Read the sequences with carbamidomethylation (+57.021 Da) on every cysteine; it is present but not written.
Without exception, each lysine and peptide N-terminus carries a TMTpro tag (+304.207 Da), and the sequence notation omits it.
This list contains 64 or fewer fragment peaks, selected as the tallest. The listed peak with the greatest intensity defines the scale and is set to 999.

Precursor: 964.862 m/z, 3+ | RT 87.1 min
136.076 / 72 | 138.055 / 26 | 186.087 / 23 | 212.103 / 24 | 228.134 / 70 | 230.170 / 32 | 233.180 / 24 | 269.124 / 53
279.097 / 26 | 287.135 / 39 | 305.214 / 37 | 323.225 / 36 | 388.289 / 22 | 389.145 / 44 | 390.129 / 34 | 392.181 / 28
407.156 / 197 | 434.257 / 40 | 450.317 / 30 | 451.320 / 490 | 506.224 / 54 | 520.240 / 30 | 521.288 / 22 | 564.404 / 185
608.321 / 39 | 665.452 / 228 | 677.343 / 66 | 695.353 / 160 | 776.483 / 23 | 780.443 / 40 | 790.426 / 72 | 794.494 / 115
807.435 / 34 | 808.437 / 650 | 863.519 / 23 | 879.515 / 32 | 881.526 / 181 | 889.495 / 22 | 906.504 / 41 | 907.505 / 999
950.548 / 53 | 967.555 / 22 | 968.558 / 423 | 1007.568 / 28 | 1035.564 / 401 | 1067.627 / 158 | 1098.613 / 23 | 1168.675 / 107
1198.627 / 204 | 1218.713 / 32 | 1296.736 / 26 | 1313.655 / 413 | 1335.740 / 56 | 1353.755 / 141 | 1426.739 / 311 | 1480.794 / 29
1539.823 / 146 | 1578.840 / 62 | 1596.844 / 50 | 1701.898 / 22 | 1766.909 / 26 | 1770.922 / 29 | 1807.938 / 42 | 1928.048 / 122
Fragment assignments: y1 at 451.320; y2 at 564.404; y3 at 665.452; y4 at 794.494; y5 at 881.526; y6 at 968.558; y7 at 1067.627; y8 at 1168.675; y9 at 1296.736; y10 at 1353.755; b1 at 434.257; b2 at 521.288; b3 at 608.321; b4 at 695.353; b5 at 808.437; b6 at 907.505; b7 at 1035.564; b8 at 1198.627; b9 at 1313.655; b10 at 1426.739; b11 at 1539.823; b12 at 1596.844; y4-H2O at 776.483; y5-H2O at 863.519; y6-H2O at 950.548; y10-H2O at 1335.740; b4-H2O at 677.343; b5-H2O at 790.426; b6-H2O at 889.495; b12-H2O at 1578.840; b14-H2O at 1807.938; a5 at 780.443; a6 at 879.515; a7 at 1007.568; internal GQ at 186.087; internal VQ at 228.134; internal GQT-H2O at 269.124; internal YD at 279.097; internal GQT at 287.135; internal YDL at 392.181; internal QYD at 407.156; internal VQYD at 506.224; internal QYDL at 520.240; imm. Y at 136.076; intact tag at 305.214
Possible peptides: {"ESSSLVQYDLIGQTVSSETIK": "99%"}
Calculated mass: 2891.5625 Da | Intensity explained: 91% | Protein match: Gamma-aminobutyric acid receptor subunit alpha-4 (Gabra4, P28471) | Protein's organism: Rattus norvegicus | Neutral mass: 2891.564 Da

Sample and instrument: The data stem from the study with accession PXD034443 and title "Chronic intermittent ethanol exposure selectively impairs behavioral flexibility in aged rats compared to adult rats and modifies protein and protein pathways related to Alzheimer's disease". The sample was sourced from Rattus norvegicus. Experimental condition: material: hippocampus; time: aged (70 weeks old at start); tmt mix: ethanol gavage and water gavage rats; fraction: 24. Digestion was done with trypsin. Spectra from Q Exactive HF.